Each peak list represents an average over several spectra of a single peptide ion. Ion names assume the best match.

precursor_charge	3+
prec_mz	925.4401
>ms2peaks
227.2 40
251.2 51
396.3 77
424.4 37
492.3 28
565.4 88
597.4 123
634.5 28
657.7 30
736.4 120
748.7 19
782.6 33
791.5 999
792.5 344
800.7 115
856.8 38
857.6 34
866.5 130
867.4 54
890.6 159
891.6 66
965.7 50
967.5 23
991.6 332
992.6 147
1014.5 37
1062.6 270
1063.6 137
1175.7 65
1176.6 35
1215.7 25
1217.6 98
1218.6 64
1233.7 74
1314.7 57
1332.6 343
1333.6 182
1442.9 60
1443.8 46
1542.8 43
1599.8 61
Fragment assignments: 565.4: y4, 791.5: y6, 396.3: y6(2+), 890.6: y7, 991.6: y8, 1062.6: y9, 1175.7: y10, 1442.9: y13, 251.2: b2, 597.4: b6, 866.5: b9, 1217.6: b12, 1332.6: b13, 1542.8: b15, 1599.8: b16, 800.7: b16(2+), 1215.7: y11-NH3, 492.3: b5-H2O, 1314.7: b13-H2O, 792.5: y6+i, 867.4: b9+i, 891.6: y7+i, 1063.6: y9+i, 1218.6: b12+i, 1333.6: b13+i, 1443.8: y13+i
Call: HLDGSSPGDFGFDPLGLATVPENFER (very strong, 99%)
Modifications: none
Calculated mass: 2773.2984 Da
Bond coverage: 12 of 25
Residues whose order the peaks leave open: H1-L2, D3-S6, P7-D9, F10-F12, P14-L15, P21-E22, N23-R26

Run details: The specimen is from Zea mays. Fragmented using HCD. Low-resolution MS/MS; allow 0.5 m/z on fragment masses.